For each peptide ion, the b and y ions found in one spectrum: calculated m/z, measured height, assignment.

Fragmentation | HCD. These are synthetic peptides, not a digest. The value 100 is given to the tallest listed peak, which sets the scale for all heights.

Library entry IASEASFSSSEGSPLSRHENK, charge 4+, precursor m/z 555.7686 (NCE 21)
147.113 1 y1
185.128 34 b2
261.156 3 y2
272.160 2 b3
375.532 1 y10+++
401.203 3 b4
418.546 2 y11+++
447.557 18 y12+++
472.240 5 b5
476.567 26 y13+++
490.767 7 y8++
505.578 24 y14+++
527.257 1 y4
534.283 8 y9++
554.601 12 y15+++
559.272 12 b6
562.794 100 y10++
583.611 3 y16+++
607.290 8 y17+++
627.315 56 y11++
650.305 5 y18+++
670.831 88 y12++
679.315 60 y19+++
702.994 19 y20+++
706.341 13 b7
714.347 72 y13++
757.863 58 y14++
793.373 4 b8
831.398 11 y15++
874.914 8 y16++
880.405 2 b9
910.432 16 y17++
974.953 1 y18++

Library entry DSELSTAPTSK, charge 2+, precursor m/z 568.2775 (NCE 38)
147.113 14 y1
203.066 23 b2
234.145 21 y2
332.109 25 b3
335.193 9 y3
432.245 100 y4
445.193 3 b4
503.282 27 y5
604.330 21 y6
691.362 59 y7
801.362 3 b8
804.446 21 y8
933.489 4 y9

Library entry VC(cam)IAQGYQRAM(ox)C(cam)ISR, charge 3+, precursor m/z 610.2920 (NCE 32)
175.119 6 y1
260.106 59 b2
262.151 1 y2
373.190 10 b3
375.235 1 y3
444.228 3 b4
455.223 2 y7++
519.253 3 y8++
535.266 2 y4
600.784 5 y9++
629.295 33 y10++
693.324 33 y11++
728.843 100 y12++
785.385 100 y13++
865.400 28 y14++

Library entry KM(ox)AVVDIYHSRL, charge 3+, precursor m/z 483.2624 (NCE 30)
132.102 14 y1
256.651 42 y4++
276.138 5 b2
288.203 4 y2
330.673 3 b6++
338.182 40 y5++
347.175 2 b3
375.235 42 y3
394.724 38 y6++
446.243 18 b4
452.238 12 y7++
501.772 19 y8++
512.294 100 y4
545.312 8 b5
551.306 11 y9++
586.825 28 y10++
660.339 63 b6
660.342 63 y11++
675.357 60 y5
773.423 24 b7
788.441 14 y6
903.468 22 y7
936.486 5 b8
1002.537 19 y8
1101.605 3 y9

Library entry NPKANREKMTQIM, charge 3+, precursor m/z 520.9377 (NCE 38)
150.058 100 y1
212.103 14 b2
263.142 30 y2
263.143 30 b5++
340.198 6 b3
341.193 9 b6++
376.196 3 y6++
391.201 4 y3
405.714 13 b7++
411.235 8 b4
469.762 14 b8++
518.768 3 y8++
525.278 41 b5
535.282 18 b9++
575.789 14 y9++
585.806 28 b10++
649.835 39 b11++
675.355 10 y11++
706.377 3 b12++
723.881 6 y12++
810.422 6 b7
938.517 4 b8
1069.557 3 b9

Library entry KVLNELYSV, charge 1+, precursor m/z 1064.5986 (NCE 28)
341.255 9 b3
455.298 7 b4
584.340 30 b5
697.424 75 b6
860.488 100 b7
947.520 39 b8

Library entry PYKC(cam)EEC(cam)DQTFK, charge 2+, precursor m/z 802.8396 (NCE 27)
147.113 7 y1
261.123 24 b2
294.181 15 y2
389.218 18 b3
395.229 9 y3
523.287 19 y4
541.700 1 b8++
549.249 10 b4
605.729 1 b9++
608.734 1 y9++
638.314 5 y5
656.253 4 b10++
672.782 100 y10++
678.292 9 b5
729.787 5 b11++
754.313 44 y11++
798.345 15 y6
807.334 9 b6
927.388 14 y7
967.365 3 b7
1056.430 22 y8
1082.392 14 b8
1210.450 6 b9
1216.461 65 y9
1311.498 8 b10
1344.556 25 y10
1458.566 5 b11
1507.619 5 y11

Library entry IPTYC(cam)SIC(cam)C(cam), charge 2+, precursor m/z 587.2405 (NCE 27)
179.048 98 y1
339.079 100 y2
635.286 16 b5
722.318 44 b6
835.402 22 b7
995.432 23 b8

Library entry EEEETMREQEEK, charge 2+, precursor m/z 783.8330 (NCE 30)
147.113 92 y1
259.092 48 b2
276.155 100 y2
388.135 12 b3
405.198 18 y3
533.257 16 y4
590.269 17 y9++
646.259 13 b10++
654.790 87 y10++
662.299 9 y5
719.312 55 y11++
818.400 13 y6
905.367 14 b7
949.441 18 y7
1034.410 18 b8
1050.488 59 y8
1162.468 42 b9
1179.531 32 y9
1291.511 76 b10
1308.574 17 y10
1420.553 78 b11

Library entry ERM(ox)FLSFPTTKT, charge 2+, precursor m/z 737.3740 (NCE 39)
120.066 7 y1
248.160 100 y2
286.151 36 b2
349.208 29 y3
390.689 7 b6++
433.186 10 b3
547.309 34 y5
580.255 17 b4
693.339 21 b5
780.371 64 b6
927.439 82 b7
1125.540 6 b9
1226.587 4 b10

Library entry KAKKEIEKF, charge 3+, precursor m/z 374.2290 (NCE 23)
166.086 30 y1
200.139 6 b2
293.190 13 b5++
294.181 10 y2
328.234 9 b3
414.253 12 b7++
423.224 11 y3
461.274 14 y7++
478.300 22 b8++
496.792 100 y8++
536.308 11 y4
665.350 10 y5
793.445 12 y6
827.499 8 b7